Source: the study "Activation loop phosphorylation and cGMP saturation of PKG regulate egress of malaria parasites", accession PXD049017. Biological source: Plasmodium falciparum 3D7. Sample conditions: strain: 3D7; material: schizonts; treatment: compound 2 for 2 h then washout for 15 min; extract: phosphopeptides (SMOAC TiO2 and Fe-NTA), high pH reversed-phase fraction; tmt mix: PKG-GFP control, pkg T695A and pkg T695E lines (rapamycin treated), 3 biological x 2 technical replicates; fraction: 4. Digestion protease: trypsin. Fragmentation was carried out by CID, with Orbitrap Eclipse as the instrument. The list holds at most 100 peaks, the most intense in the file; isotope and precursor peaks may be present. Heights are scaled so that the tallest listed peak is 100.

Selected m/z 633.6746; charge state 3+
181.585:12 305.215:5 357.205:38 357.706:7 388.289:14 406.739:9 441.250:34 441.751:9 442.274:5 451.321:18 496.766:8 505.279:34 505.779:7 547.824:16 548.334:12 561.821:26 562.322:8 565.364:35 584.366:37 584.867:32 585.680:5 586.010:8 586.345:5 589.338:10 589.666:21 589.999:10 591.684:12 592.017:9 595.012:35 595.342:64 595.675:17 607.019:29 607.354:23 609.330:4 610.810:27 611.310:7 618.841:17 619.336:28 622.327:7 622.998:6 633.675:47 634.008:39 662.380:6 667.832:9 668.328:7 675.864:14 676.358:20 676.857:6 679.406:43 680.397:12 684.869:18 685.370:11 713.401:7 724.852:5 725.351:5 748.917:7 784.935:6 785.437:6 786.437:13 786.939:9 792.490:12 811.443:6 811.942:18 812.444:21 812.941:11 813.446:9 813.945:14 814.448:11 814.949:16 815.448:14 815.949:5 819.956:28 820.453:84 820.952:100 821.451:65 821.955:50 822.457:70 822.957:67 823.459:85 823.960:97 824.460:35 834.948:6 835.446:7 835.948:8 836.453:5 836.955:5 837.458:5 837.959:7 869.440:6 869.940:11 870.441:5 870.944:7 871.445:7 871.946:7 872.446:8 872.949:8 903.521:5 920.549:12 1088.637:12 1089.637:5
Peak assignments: prec^3 at 633.675 | y3 at 679.406 | prec^3 isotope at 634.008 | b3^2 at 357.205 | y2 at 565.364 | b5-H3PO4^2 at 441.250 | b6-H3PO4^2 at 505.279 | b7^2 at 610.810 | b7-H3PO4^2 at 561.821 | y1 at 451.321 | b8-H3PO4^2 at 618.841 | b9-H3PO4^2 at 675.864 | y2-NH3 at 548.334 | y4 at 792.490 | y7-H3PO4 at 1088.637 | y5 at 920.549 | b8^2 at 667.832 | b4^2 at 406.739 | b5-H3PO4^2 isotope at 441.751 | b7-H3PO4^2 isotope at 562.322 | b8^2 isotope at 668.328 | b6-H3PO4^2 isotope at 505.779 | b3^2 isotope at 357.706 | b7^2 isotope at 611.310 | b3 at 713.401 | y3-NH3 at 662.380 | b9^2 isotope at 725.351 | tag ion at 305.215 | y7-H3PO4 isotope at 1089.637 | b1 at 442.274 | y5-NH3 at 903.521 | b9^2 at 724.852
Plausible peptides:
- [TMTpro]-HRDVS[Phospho]QINNK[TMTpro] | very strong, 99%
Cleavages seen: 8 of 9 | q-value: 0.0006 | From protein: Uncharacterized protein (PF3D7_0723400, Q8IBL9) | Protein's organism: Plasmodium falciparum | Precursor neutral mass: 1898.002 Da